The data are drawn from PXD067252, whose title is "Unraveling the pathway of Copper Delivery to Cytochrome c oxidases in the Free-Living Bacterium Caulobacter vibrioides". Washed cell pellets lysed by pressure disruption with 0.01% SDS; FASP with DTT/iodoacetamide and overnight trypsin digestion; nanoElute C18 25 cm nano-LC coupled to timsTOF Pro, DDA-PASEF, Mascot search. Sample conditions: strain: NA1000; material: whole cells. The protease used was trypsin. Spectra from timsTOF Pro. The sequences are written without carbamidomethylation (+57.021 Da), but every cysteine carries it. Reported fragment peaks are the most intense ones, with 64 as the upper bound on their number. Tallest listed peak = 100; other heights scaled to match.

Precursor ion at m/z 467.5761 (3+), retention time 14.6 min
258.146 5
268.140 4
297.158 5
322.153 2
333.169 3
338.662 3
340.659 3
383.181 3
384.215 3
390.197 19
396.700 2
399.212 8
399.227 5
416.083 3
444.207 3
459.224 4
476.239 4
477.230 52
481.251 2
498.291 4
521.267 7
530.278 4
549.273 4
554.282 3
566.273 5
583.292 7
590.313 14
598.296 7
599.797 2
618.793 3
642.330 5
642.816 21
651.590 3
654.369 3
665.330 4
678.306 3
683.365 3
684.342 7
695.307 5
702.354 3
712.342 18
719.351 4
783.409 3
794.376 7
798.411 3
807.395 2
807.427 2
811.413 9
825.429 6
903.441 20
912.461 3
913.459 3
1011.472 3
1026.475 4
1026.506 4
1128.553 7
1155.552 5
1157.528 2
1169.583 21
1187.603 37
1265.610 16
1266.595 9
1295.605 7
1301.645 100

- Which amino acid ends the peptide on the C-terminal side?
  Lysine, written K.

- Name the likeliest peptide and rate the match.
  VNQRPSELSGGEK
Match confidence: 99%

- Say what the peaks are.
  m/z 258.15: y2-18
m/z 333.17: b6-17^2
m/z 390.20: y4
m/z 399.21: int. NQR
m/z 459.22: y5-18
m/z 477.23: y5
m/z 481.25: b4-17
m/z 521.27: y10-18^2
m/z 530.28: y10^2
m/z 554.28: b11-18^2
m/z 590.31: y6
m/z 642.82: y12-17^2
m/z 665.33: b6-17
m/z 719.35: y7
m/z 783.41: a7
m/z 794.38: b7-17
m/z 811.41: b7
m/z 903.44: y9
m/z 1169.58: y11-18
m/z 1187.60: y11
m/z 1301.65: y12

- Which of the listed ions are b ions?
  b7.